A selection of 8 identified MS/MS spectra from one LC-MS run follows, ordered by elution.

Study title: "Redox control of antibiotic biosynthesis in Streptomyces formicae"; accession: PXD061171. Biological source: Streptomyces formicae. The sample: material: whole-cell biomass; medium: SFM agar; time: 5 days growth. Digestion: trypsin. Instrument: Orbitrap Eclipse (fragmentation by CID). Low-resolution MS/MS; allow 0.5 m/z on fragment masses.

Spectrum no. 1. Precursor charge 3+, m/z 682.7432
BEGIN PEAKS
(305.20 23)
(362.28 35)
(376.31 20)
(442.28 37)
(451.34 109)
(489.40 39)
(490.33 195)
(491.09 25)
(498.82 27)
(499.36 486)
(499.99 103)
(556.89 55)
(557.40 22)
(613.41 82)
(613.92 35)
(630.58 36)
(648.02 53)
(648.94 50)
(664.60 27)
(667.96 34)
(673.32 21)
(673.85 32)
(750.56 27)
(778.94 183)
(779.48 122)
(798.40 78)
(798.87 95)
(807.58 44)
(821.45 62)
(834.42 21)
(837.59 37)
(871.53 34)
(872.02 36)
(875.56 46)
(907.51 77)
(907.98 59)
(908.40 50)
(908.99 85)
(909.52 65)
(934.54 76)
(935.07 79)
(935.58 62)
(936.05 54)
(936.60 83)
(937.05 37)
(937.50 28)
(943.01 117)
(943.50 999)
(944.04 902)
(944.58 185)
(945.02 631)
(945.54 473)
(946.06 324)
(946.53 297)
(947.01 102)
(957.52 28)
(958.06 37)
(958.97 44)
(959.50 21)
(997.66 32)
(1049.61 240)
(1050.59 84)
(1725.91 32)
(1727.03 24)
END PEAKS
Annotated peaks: 451.34 -> y1 +K(tmtpro) | 997.66 -> y3 +NK(tmtpro) | 499.36 -> y3 2+ | 613.41 -> y5 2+ +LD | 778.94 -> y8 2+ +PYA | 362.28 -> b1 +(tmtpro)-G | 490.33 -> b2 +Q | 750.56 -> b4 +PY | 821.45 -> b5 +A | 934.54 -> b6 +L | 1049.61 -> b7 +D | 798.87 -> b9 2+ +NK(tmtpro) | 1050.59 -> b7 M+1
What it could be:
1) (tmtpro)-GQPYALDNK(tmtpro)K(tmtpro)	very strong, 99%
Theoretical neutral mass: 2045.2091 Da
Neutral mass: 2045.208 Da
Cleavage: one end was not made by the enzyme

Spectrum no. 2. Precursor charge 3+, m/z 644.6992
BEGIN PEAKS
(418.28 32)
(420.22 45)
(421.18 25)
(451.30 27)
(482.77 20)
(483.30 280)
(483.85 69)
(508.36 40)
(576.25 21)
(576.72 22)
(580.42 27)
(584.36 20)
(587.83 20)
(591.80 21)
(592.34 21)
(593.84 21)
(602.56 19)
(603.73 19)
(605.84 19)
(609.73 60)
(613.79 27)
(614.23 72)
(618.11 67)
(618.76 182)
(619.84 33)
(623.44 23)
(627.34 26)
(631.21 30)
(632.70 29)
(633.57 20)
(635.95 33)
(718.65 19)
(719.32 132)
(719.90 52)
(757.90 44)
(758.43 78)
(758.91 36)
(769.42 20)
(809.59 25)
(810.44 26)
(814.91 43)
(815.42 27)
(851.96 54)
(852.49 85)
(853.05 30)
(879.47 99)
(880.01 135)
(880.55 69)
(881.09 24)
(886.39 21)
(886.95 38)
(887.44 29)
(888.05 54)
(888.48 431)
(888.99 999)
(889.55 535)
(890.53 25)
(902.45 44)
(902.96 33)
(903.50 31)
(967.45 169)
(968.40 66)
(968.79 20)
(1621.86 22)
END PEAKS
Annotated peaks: 967.45 -> y7 | 757.90 -> y9 2+ +K(tmtpro)D | 418.28 -> b1 +(tmtpro)-I | 483.30 -> b3 2+ +K(tmtpro)D | 814.91 -> b8 2+ | 879.47 -> b9 2+ +E | 968.40 -> y7 M+1
What it could be:
1) (tmtpro)-IK(tmtpro)DWSYNLER	strong, 85%
Theoretical neutral mass: 1931.0762 Da
Neutral mass: 1931.076 Da
Cleavage: one end was not made by the enzyme

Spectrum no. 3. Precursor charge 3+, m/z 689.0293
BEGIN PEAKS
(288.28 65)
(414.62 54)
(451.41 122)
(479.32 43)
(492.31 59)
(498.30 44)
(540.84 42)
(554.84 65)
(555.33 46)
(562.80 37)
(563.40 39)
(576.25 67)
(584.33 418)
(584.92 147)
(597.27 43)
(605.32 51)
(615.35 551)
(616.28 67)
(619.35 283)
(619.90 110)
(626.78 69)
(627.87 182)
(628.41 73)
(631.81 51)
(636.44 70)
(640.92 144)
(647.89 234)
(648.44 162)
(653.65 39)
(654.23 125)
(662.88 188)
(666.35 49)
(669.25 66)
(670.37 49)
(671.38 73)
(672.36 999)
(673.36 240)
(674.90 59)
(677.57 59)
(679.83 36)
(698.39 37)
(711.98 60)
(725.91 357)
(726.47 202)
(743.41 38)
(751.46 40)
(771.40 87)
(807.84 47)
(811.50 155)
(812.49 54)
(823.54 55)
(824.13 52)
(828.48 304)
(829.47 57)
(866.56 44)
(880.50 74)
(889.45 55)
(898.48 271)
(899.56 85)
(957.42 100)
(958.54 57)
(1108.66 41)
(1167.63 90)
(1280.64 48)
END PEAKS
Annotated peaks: 288.28 -> y2 +LR | 615.35 -> y5 +PDD | 672.36 -> y6 +G | 771.40 -> y7 +V | 828.48 -> y8 +G | 957.42 -> y9 +E | 479.32 -> y9 2+ | 1167.63 -> y11 +PI | 584.33 -> y11 2+ | 627.87 -> y12 2+ +S | 698.39 -> b7 | 811.50 -> b8 +I | 898.48 -> b9 +S | 498.30 -> b10 2+ +P | 1108.66 -> b11 +I | 554.84 -> b11 2+ | 647.89 -> b13 2+ +EG | 725.91 -> b15 2+ +VG | 889.45 -> b18 2+ +PDD | 597.27 -> y5-H2O | 616.28 -> y5 M+1 | 673.36 -> y6 M+1 | 812.49 -> b8 M+1 | 829.47 -> y8 M+1 | 899.56 -> b9 M+1 | 958.54 -> y9 M+1
What it could be:
1) YHVLGGAISPIEGVGPDDLR	very strong, 99%
Theoretical neutral mass: 2064.0640 Da
Neutral mass: 2064.066 Da

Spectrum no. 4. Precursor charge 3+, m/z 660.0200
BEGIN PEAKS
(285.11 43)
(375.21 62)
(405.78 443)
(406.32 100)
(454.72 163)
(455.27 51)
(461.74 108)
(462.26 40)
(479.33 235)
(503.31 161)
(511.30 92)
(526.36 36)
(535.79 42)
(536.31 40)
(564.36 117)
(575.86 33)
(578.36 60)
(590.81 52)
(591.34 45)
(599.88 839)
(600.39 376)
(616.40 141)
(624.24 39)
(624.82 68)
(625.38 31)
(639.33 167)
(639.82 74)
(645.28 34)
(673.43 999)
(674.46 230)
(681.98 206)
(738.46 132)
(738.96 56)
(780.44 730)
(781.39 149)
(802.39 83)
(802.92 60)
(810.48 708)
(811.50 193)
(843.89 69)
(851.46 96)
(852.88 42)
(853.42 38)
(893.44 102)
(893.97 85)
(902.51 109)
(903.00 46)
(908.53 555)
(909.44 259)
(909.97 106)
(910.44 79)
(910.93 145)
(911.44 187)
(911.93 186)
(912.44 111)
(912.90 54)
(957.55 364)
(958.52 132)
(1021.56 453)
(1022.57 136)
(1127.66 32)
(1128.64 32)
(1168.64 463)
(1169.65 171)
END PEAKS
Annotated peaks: 375.21 -> y3 +TVR | 503.31 -> y4 +Q | 616.40 -> y5 +I | 673.43 -> y6 +G | 810.48 -> y7 +H | 405.78 -> y7 2+ | 957.55 -> y8 +F | 479.33 -> y8 2+ | 535.79 -> y9 2+ +L | 1127.66 -> y10 +G | 564.36 -> y10 2+ | 599.88 -> y11 2+ +A | 578.36 -> b2 +(tmtpro)-SW | 780.44 -> b4 +SD | 851.46 -> b5 +A | 908.53 -> b6 +G | 454.72 -> b6 2+ | 1021.56 -> b7 +L | 511.30 -> b7 2+ | 1168.64 -> b8 +F | 681.98 -> b10 2+ +HG | 738.46 -> b11 2+ +I | 802.39 -> b12 2+ +Q | 852.88 -> b13 2+ +T | 902.51 -> b14 2+ +V | 575.86 -> b8-H2O 2+ | 674.46 -> y6 M+1 | 781.39 -> b4 M+1 | 811.50 -> y7 M+1 | 909.44 -> b6 M+1 | 958.52 -> y8 M+1 | 1022.57 -> b7 M+1 | 1169.65 -> b8 M+1
What it could be:
1) (tmtpro)-SWSDAGLFHGIQTVR	very strong, 99%
Theoretical neutral mass: 1977.0393 Da
Neutral mass: 1977.038 Da
Cleavage: one end was not made by the enzyme

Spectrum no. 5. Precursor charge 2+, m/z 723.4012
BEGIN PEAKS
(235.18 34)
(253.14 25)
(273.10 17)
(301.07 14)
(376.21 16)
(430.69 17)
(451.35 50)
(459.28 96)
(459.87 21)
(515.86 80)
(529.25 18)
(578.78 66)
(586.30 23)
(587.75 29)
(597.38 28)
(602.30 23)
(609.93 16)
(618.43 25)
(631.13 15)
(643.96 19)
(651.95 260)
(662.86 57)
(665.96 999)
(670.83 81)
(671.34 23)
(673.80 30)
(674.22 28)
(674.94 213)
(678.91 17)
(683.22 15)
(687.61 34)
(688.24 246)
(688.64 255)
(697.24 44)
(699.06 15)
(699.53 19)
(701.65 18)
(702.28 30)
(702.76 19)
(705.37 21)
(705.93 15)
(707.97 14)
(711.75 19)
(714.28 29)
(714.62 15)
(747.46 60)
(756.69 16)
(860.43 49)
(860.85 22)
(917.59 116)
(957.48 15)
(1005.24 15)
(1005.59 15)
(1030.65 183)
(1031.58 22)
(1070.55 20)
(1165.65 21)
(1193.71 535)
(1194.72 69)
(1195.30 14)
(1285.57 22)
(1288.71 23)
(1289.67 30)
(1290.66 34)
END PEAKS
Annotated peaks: 253.14 -> y2 +HP | 586.30 -> y5 +GLY | 1070.55 -> y9 | 618.43 -> b3 +(tmtpro)-AIE | 747.46 -> b4 +E | 860.43 -> b5 +I | 917.59 -> b6 +G | 1030.65 -> b7 +L | 1193.71 -> b8 +Y | 665.96 -> b9 2+ +H | 235.18 -> y2-H2O | 1165.65 -> a8 | 1031.58 -> b7 M+1 | 1194.72 -> b8 M+1
What it could be:
1) (tmtpro)-AIEEIGLYHP	very strong, 99%
Theoretical neutral mass: 1444.7887 Da
Neutral mass: 1444.788 Da
Cleavage: one end was not made by the enzyme

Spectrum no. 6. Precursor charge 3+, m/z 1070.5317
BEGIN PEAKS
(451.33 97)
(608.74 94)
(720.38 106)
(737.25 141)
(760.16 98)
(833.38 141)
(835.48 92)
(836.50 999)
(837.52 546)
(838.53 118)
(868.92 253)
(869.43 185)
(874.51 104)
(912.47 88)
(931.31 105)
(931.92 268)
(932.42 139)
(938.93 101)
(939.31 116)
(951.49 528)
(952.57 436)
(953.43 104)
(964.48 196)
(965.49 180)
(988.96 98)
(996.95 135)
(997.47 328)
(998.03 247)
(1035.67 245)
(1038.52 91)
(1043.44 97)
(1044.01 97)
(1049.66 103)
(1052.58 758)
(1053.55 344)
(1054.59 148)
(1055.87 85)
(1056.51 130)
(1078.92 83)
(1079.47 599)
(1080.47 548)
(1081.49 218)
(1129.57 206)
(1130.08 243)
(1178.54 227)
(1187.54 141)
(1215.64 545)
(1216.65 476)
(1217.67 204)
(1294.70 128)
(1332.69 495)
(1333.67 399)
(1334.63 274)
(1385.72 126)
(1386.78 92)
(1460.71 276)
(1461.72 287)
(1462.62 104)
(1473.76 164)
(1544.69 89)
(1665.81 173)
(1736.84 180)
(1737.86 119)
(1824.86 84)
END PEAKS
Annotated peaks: 451.33 -> y1 +K(tmtpro) | 836.50 -> y5 | 951.49 -> y6 +D | 1052.58 -> y7 +T | 1215.64 -> y8 +Y | 1385.72 -> y10 +GL | 874.51 -> y14 2+ | 939.31 -> y15 2+ +Q(deam) | 720.38 -> b5 | 835.48 -> b6 +D | 964.48 -> b7 +E | 1079.47 -> b8 +D | 1332.69 -> b11 +PGV | 1461.72 -> b12 +Q(deam) | 760.16 -> b13 2+ +G | 1665.81 -> b14 +F | 833.38 -> b14 2+ | 1736.84 -> b15 +A | 868.92 -> b15 2+ | 912.47 -> b16 2+ +S | 997.47 -> b18 2+ +GL | 1078.92 -> b19 2+ +Y | 1129.57 -> b20 2+ +T | 1056.51 -> y18-H2O 2+ | 931.92 -> b17-H2O 2+ | 1187.54 -> y20 2+ or b21 2+ | 837.52 -> y5 M+1 | 1053.55 -> y7 M+1 | 1216.65 -> y8 M+1 | 1333.67 -> b11 M+1 | 1386.78 -> y10 M+1 | 1462.62 -> b12 M+1 | 1737.86 -> b15 M+1
What it could be:
1) (tmtpro)-GGGPFDEDPGVQ(deam)GFASGLYTDPNSSK(tmtpro) picked at isotope +1	strong, 85%
Theoretical neutral mass: 3207.5493 Da
Neutral mass: 3208.573 Da (M+1 peak)

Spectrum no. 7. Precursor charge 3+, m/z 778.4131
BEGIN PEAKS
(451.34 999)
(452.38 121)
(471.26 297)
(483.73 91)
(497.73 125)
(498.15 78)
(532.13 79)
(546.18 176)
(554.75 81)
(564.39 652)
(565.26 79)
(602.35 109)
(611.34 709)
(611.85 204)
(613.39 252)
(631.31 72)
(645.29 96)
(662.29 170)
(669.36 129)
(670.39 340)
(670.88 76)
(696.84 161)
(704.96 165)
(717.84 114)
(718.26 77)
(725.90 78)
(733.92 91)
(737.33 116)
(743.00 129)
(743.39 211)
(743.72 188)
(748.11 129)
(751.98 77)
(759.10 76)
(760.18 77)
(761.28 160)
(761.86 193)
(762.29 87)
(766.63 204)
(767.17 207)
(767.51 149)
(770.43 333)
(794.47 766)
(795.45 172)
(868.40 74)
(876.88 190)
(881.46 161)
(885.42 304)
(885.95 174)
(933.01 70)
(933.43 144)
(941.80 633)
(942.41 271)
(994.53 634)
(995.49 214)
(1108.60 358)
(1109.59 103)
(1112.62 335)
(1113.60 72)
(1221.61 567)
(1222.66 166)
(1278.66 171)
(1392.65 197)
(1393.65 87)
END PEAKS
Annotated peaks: 451.34 -> y1 +K(tmtpro) | 564.39 -> y2 +I | 794.47 -> y4 +N(deam)D | 471.26 -> y5 2+ +F | 1112.62 -> y7 +GN | 613.39 -> y8 2+ +L | 670.39 -> y9 2+ +N | 881.46 -> b6 | 994.53 -> b7 +I | 1108.60 -> b8 +N | 554.75 -> b8 2+ | 1221.61 -> b9 +L | 611.34 -> b9 2+ | 1278.66 -> b10 +G | 1392.65 -> b11 +N | 696.84 -> b11 2+ | 770.43 -> b12 2+ +F | 885.42 -> b14 2+ +N(deam)D | 602.35 -> b9-H2O 2+ | 933.01 -> b15-H2O 2+ | 452.38 -> y1 M+1 | 565.26 -> y2 M+1 | 795.45 -> y4 M+1 | 995.49 -> b7 M+1 | 1109.59 -> b8 M+1 | 1113.60 -> y7 M+1 | 1222.66 -> b9 M+1 | 1393.65 -> b11 M+1
What it could be:
1) (tmtpro)-EGFEGGINLGNFN(deam)DIK(tmtpro)	strong, 95%
Theoretical neutral mass: 2332.2196 Da
Neutral mass: 2332.217 Da

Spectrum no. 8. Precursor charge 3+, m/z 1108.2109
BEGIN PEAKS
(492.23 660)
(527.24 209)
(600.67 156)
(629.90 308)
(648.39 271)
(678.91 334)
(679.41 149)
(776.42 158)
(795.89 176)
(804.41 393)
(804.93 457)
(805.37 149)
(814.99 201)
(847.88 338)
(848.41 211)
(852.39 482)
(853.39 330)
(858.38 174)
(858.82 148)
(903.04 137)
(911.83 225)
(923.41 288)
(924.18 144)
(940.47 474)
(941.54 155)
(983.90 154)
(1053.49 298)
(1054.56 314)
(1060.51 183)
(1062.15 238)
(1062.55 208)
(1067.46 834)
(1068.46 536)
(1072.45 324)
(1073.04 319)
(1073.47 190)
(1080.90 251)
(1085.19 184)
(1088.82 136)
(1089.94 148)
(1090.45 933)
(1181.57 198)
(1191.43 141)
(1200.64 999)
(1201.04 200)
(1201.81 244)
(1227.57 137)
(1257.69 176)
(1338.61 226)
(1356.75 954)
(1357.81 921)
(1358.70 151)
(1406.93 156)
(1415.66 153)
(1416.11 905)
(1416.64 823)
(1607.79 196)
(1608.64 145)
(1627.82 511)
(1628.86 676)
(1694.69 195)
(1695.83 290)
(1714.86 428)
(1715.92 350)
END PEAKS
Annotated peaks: 492.23 -> y4 | 648.39 -> y6 +GV | 852.39 -> y8 +GM(ox) | 923.41 -> y9 +A | 1067.46 -> y11 +GS | 1338.61 -> y14 +GTL | 1607.79 -> y17 +GPD | 804.41 -> y17 2+ | 1694.69 -> y18 +S | 847.88 -> y18 2+ | 940.47 -> b5 | 1053.49 -> b6 +L | 527.24 -> b6 2+ | 1200.64 -> b7 +F | 1257.69 -> b8 +G | 1356.75 -> b9 +V | 1627.82 -> b12 +GDV | 1714.86 -> b13 +S | 1416.11 -> b26 2+ | 1062.55 -> b18-H2O 2+ | 1191.43 -> y25 2+ or b21-H2O 2+ | 853.39 -> y8 M+1 | 941.54 -> b5 M+1 | 1068.46 -> y11 M+1 | 1357.81 -> b9 M+1 | 1608.64 -> y17 M+1 | 1715.92 -> b13 M+1
What it could be:
1) (tmtpro)-ETYLELFGVGDVSGPDGTLGSAGM(ox)GVSTER picked at isotope +1	strong, 90%
Theoretical neutral mass: 3320.6043 Da
Neutral mass: 3321.611 Da (M+1 peak)